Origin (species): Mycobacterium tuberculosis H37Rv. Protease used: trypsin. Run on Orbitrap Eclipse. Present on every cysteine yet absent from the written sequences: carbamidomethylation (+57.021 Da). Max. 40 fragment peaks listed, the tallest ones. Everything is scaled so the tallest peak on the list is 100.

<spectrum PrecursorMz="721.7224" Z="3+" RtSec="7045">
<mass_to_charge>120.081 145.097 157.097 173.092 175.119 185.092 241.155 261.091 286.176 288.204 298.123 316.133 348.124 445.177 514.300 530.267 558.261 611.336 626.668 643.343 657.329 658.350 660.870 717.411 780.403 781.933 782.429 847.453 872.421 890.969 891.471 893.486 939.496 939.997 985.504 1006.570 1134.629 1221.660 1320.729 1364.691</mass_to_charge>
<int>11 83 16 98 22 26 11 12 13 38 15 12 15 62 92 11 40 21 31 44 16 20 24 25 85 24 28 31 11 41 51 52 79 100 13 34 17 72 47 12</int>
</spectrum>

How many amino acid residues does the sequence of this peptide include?
Length: 19 residues.

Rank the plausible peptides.
TALPSMEIVSQLLHEPELR
Confidence in the match: 99%

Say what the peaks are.
145.10 [a2], 157.10 [int(PS-CO)], 173.09 [b2], 175.12 [y1], 185.09 [int(PS)], 261.09 [int(ME)], 286.18 [b3], 288.20 [y2], 298.12 [int(PSM-H2O)], 316.13 [int(PSM)], 348.12 [int(SME)], 445.18 [int(PSME)], 514.30 [y4], 558.26 [int(PSMEI)], 611.34 [y10++], 626.67 [y16+++], 643.34 [y5], 657.33 [int(PSMEIV)], 660.87 [y11++], 717.41 [y12++], 780.40 [y6], 781.93 [y13++], 782.43 [y13++ 13C], 847.45 [y14++], 890.97 [y15++], 891.47 [y15++ 13C], 893.49 [y7], 939.50 [y16++], 940.00 [y16++ 13C], 1006.57 [y8], 1134.63 [y9], 1221.66 [y10], 1320.73 [y11]